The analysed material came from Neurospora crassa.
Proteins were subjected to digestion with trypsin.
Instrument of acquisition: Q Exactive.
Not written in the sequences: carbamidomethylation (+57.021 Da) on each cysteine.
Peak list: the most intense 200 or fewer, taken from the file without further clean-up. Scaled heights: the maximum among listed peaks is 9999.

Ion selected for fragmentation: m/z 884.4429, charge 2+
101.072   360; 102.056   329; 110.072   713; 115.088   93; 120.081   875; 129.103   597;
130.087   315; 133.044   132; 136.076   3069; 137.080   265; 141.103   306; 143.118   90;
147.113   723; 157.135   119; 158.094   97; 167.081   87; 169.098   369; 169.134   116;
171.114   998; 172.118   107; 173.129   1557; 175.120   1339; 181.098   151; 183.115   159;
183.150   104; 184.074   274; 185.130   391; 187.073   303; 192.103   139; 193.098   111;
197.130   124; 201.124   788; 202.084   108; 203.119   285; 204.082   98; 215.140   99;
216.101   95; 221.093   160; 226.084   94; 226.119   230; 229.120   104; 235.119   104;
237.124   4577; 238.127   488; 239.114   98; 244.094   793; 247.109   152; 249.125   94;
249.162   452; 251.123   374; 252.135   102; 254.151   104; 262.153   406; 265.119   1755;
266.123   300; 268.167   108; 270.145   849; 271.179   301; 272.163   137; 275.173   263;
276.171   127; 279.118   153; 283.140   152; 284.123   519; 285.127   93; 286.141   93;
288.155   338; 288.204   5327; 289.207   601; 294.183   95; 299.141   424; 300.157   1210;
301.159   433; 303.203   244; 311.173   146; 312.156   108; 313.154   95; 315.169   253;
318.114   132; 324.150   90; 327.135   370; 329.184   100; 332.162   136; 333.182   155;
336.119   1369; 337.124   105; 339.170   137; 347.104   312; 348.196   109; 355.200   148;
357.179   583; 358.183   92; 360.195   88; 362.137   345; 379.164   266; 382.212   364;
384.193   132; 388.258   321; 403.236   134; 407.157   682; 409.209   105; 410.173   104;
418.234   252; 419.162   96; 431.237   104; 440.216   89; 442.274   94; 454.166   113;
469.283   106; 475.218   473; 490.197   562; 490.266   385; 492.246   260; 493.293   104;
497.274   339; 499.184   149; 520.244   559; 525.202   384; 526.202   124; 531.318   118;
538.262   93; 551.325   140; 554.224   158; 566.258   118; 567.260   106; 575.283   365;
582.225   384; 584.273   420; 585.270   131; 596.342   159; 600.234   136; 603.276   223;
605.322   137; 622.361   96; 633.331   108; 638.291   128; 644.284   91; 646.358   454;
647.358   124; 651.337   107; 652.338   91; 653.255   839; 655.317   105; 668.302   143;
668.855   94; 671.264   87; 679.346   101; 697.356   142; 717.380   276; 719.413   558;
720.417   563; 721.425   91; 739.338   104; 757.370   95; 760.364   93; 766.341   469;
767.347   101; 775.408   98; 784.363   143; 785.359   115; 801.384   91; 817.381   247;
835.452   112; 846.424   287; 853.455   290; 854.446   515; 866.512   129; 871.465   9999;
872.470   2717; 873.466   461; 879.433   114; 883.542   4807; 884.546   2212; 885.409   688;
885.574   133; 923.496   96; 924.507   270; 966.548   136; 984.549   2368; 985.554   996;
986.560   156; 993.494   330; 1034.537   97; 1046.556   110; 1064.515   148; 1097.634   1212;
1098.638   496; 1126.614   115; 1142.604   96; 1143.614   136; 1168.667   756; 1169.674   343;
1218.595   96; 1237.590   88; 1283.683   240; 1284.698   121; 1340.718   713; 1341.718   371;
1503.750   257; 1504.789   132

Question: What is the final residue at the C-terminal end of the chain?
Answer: The residue is arginine (R).

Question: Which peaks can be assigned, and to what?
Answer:
  101.072 imm Q
  136.076 imm Y
  137.080 imm Y+i
  157.135 internal AL-CO
  158.094 y1-NH3
  175.120 y1
  185.130 internal AL
  187.073 internal DA
  193.098 internal YG-CO
  201.124 internal DI-CO
  221.093 internal YG
  226.119 internal PQ
  229.120 internal DI
  237.124 a2
  238.127 a2+i
  244.094 internal GDA
  247.109 b2-H2O
  265.119 b2
  266.123 b2+i
  271.179 y2-NH3
  283.140 internal PQG
  288.204 y2
  289.207 y2+i
  299.141 internal YY-CO
  300.157 internal DAL
  301.159 internal DAL+i
  327.135 internal YY
  336.119 internal YGD
  337.124 internal YGD+i
  357.179 internal GDAL
  358.183 internal GDAL+i
  382.212 internal PQGV
  403.236 y3
  407.157 internal YGDA
  410.173 b3-H2O
  490.266 y4
  499.184 internal YYGD
  582.225 b5-H2O
  584.273 internal PQGVSD
  600.234 b5
  646.358 y6
  647.358 y6+i
  653.255 b6-H2O
  671.264 b6
  766.341 b7-H2O
  767.347 b7-H2O+i
  784.363 b7
  853.455 y8-H2O
  854.446 y8-NH3
  871.465 y8
  872.470 y8+i
  873.466 y8+2i
  879.433 b8-H2O
  966.548 y9-H2O
  984.549 y9
  985.554 y9+i
  986.560 y9+2i
  1097.634 y10
  1098.638 y10+i
  1168.667 y11
  1169.674 y11+i
  1283.683 y12
  1340.718 y13
  1341.718 y13+i

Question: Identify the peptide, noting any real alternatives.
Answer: TYYGDALLPQGVSDIR [highly likely, 90%]

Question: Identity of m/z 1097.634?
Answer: Assignment for m/z 1097.634: y10, i.e. the last 10 residues (LLPQGVSDIR), charge 1+.

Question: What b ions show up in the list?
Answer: b2, b5, b6 and b7.

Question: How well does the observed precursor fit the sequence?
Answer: Theoretical m/z = 884.4492, thus error = -7.2 ppm.